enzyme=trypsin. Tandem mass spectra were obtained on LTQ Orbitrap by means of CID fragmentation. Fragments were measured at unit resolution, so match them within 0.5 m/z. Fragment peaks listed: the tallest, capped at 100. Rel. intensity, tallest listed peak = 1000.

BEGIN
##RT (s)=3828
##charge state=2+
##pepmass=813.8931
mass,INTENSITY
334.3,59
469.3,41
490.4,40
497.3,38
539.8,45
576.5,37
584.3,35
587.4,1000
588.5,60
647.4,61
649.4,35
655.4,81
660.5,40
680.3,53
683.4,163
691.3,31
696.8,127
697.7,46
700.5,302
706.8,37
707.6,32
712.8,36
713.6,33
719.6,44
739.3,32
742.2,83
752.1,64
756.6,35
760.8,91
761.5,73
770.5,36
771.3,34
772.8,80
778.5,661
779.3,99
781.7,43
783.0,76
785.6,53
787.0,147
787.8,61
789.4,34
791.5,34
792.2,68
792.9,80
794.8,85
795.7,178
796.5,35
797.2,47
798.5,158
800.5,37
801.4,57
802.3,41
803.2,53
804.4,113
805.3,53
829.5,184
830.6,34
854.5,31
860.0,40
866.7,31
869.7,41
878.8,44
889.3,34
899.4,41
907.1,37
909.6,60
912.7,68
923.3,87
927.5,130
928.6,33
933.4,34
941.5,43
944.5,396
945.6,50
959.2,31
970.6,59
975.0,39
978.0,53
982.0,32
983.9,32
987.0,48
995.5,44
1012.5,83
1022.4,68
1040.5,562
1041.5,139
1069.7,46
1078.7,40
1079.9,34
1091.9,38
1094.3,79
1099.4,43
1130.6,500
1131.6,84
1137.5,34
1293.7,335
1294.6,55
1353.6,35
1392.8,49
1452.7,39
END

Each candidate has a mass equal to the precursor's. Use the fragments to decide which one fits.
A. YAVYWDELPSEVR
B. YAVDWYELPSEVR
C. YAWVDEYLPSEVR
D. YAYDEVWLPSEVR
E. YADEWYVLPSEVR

Option A, YAVYWDELPSEVR. The number of matched b and y ions is 19 for A, 15 for B, 10 for C, 10 for D and 10 for E.

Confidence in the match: 99%
Assigned peaks:
ion	m/z
y4	490.4
y5	587.4
y6	700.5
y7	829.5
y8	944.5
y9	1130.6
y10	1293.7
y11	1392.8
y11++	696.8
b3	334.3
b4	497.3
b6	798.5
b8	1040.5
b9	1137.5
b11	1353.6
b12	1452.7
b8-H2O	1022.4
a4	469.3
a5	655.4
a8	1012.5
b5 or y6-NH3	683.4
b7 or y8-NH3	927.5
y5 isotope	588.5
y7 isotope	830.6
y8 isotope	945.6
b8 isotope	1041.5
y9 isotope	1131.6
y10 isotope	1294.6